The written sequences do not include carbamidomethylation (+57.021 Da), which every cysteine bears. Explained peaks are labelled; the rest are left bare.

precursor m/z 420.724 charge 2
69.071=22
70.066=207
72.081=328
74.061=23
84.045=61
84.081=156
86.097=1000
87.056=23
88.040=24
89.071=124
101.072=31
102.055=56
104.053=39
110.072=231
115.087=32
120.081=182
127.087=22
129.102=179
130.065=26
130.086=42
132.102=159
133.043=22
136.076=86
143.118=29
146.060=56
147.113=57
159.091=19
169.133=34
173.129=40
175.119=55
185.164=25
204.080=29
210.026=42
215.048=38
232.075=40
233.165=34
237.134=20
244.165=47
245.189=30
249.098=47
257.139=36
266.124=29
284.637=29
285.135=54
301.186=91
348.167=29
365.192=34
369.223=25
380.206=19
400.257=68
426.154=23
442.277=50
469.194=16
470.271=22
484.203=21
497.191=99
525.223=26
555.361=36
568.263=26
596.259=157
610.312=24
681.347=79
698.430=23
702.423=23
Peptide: unassigned

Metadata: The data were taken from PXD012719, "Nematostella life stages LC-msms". The specimen is from Nematostella vectensis. Digested with trypsin. Measurements were performed with Q Exactive as the instrument. Note that fragments of known charge are reported as if singly charged.